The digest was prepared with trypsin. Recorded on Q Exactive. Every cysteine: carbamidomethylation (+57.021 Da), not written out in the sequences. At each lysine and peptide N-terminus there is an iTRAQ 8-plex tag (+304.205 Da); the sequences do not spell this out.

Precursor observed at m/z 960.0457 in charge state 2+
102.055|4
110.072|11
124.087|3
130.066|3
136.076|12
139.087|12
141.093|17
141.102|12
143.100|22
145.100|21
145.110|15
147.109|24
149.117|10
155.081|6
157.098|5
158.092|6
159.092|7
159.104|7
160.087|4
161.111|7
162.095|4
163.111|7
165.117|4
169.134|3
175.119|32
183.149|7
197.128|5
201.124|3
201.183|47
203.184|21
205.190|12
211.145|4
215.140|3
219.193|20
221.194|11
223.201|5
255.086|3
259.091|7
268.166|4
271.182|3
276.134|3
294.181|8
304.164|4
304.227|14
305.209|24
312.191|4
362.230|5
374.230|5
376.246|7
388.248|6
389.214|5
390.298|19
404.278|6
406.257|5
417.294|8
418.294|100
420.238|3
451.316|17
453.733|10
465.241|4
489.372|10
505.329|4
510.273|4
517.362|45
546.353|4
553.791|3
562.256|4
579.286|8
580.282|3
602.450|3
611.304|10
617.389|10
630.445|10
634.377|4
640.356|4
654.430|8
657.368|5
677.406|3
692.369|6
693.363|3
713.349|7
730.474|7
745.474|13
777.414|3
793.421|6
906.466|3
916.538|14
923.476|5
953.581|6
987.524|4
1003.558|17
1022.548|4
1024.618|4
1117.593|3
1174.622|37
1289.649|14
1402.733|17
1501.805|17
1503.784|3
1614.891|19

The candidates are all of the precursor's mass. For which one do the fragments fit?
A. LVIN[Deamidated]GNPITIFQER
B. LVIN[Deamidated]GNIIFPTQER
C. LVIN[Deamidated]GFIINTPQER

Choice A (LVIN[Deamidated]GNPITIFQER).

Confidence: 99%
Peaks accounted for:
- 102.055: imm. E
- 158.092: y1-NH3
- 175.119: y1
- 294.181: int. PIT-H2O
- 304.164: y2
- 312.191: int. PIT
- 390.298: a1
- 418.294: b1
- 489.372: a2
- 517.362: b2
- 562.256: y4-NH3
- 579.286: y4
- 602.450: a3
- 630.445: b3
- 692.369: y5
- 693.363: y12-NH3++
- 745.474: b4
- 793.421: y6
- 916.538: b6
- 1003.558: y8
- 1117.593: y9
- 1174.622: y10
- 1289.649: y11
- 1402.733: y12
- 1501.805: y13